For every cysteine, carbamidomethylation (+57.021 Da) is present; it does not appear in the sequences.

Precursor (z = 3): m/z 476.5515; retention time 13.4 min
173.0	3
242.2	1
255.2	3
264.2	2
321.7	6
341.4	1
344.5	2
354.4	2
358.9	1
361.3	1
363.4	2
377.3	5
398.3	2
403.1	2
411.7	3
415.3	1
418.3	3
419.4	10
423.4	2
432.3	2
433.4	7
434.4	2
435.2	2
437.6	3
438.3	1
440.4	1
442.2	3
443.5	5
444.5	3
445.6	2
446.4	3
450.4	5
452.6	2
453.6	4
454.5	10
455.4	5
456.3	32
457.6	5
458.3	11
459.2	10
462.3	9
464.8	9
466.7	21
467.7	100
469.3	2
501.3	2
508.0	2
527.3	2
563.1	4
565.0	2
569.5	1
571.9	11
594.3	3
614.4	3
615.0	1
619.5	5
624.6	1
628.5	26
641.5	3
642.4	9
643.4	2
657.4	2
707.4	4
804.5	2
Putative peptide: [Carbamyl]-EIKNEEDENHK
Match confidence: strong
Precursor mass error: +0.2 ppm | Organism: Bacillus subtilis | Observed mass: 1426.633 Da
Explained peaks: 642.4 is y5, 321.7 is y5++, 571.9 is y9++, 628.5 is y10++, 419.4 is y10+++, 173.0 is b1, 643.4 is y5 M+1

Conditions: Organism of origin: Bacillus subtilis subsp. subtilis str. 168. Sample conditions: strain: 168 trp+; material: cells; extract: Lys-C digest; method: LTQ Orbitrap Elite, CID. Dissociation method: CID. Fragments were measured at unit resolution, so match them within 0.5 m/z.